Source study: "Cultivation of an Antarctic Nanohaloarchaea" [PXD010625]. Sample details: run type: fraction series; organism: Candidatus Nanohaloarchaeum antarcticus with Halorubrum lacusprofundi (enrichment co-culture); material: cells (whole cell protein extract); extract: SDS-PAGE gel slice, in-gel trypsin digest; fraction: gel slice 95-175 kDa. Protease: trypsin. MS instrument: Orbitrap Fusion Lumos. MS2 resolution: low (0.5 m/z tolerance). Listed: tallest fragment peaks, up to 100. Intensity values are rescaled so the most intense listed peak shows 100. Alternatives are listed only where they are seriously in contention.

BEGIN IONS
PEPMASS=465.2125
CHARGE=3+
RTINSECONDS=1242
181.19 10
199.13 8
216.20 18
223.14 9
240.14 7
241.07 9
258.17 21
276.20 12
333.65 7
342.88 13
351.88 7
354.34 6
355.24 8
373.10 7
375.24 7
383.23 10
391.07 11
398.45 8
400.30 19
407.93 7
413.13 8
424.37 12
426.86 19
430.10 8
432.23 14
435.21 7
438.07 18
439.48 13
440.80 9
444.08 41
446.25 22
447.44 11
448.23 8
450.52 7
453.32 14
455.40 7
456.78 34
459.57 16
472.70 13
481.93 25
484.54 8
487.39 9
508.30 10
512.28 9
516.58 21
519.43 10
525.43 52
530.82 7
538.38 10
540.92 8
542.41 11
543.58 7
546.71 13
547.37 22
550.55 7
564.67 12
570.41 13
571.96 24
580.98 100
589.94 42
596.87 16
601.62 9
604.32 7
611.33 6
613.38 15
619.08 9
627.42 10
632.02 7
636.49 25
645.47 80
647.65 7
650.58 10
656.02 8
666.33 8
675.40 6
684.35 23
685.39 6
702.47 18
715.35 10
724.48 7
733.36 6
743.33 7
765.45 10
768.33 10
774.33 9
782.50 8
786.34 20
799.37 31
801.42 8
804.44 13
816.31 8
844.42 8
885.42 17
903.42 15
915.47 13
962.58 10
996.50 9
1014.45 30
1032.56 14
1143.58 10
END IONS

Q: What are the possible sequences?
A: SQESYDHTAVEK
P(correct): 99%

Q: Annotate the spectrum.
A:
199.13: b2-NH3
258.17: y2-H2O
276.20: y2
333.65: y6-H2O(2+)
342.88: y6(2+)
375.24: y3
400.30: y7(2+)
424.37: b7(2+)
432.23: b4
446.25: y4
481.93: y8(2+)
525.43: y9(2+)
547.37: y5
580.98: y10-H2O(2+)
589.94: y10(2+)
666.33: y6-H2O
684.35: y6
685.39: y6 M+1
799.37: y7
962.58: y8

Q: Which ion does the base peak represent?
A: The identity of the m/z 580.98 peak is y10-H2O(2+): the last 10 residues (ESYDHTAVEK), charge 2+ after loss of water.